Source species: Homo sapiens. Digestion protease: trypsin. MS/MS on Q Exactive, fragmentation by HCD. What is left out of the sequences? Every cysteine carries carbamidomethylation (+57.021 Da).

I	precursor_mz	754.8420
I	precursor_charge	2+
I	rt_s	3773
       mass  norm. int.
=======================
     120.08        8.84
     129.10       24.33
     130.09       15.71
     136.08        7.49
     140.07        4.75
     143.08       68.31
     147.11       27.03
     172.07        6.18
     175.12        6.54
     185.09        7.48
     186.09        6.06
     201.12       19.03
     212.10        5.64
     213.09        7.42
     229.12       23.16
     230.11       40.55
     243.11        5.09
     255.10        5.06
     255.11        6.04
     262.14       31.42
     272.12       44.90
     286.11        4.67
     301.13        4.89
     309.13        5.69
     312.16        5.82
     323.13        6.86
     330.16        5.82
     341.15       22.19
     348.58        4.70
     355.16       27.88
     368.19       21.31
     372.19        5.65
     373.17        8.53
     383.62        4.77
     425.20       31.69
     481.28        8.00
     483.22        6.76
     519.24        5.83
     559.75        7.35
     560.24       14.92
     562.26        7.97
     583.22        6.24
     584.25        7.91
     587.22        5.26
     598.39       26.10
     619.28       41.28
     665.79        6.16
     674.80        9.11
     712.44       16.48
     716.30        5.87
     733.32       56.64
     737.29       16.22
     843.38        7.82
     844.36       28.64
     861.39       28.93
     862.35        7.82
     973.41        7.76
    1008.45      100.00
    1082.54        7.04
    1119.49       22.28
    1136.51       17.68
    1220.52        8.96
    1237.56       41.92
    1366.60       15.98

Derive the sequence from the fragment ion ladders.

Precursor (2+) at m/z 754.8420: neutral mass 1507.669 Da.

y series | from C-terminus | start H2O + H+ (19.018):
y1 147.11: +128.09 = K
y2 262.14: +115.03 = D
y3 425.20: +163.06 = Y
y4 562.26: +137.06 = H
y5 619.28: +57.02 = G
y6 733.32: +114.04 = N
y7 861.39: +128.07 = Q
y8 1008.45: +147.06 = F
y9 1136.51: +128.06 = Q
y10 1237.56: +101.05 = T
y11 1366.60: +129.04 = E
MH+ exceeds the last y ion by 142.08, corresponding to perhaps A + A

b ions, from the N-terminus, starting at a proton (1.007):
b ion 143.08: +142.07 = perhaps A + A
b ion 272.12: +129.04 = E
b ion 373.17: +101.05 = T

Combined: [142.07 Da]ETQFQNGHYDK. These steps give only the mass of each gap.

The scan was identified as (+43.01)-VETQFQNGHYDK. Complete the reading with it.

(+43.01)-V accounts for the 142.07 gap (calc. 142.074).
Its calculated mass is 1507.669 Da, and the precursor gives 1507.669.

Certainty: fairly high
Peak identities: 147.11 = y1; 262.14 = y2; 425.20 = y3; 562.26 = y4; 619.28 = y5; 733.32 = y6; 861.39 = y7; 1008.45 = y8; 1136.51 = y9; 1237.56 = y10; 1366.60 = y11; 143.08 = b1; 272.12 = b2; 373.17 = b3; 129.10 = y1-18; 130.09 = y1-17; 716.30 = y6-17; 843.38 = y7-18; 844.36 = y7-17; 1119.49 = y9-17; 559.75 = y9-18(2+); 560.24 = y9-17(2+); 674.80 = y11-18(2+); 355.16 = b3-18; 483.22 = b4-18; 172.07 = NG internal; 212.10 = TQ-18 internal; 230.11 = TQ internal; 243.11 = QN internal; 301.13 = HY internal; 309.13 = NGH internal; 120.08 = Imm-F; 136.08 = Imm-Y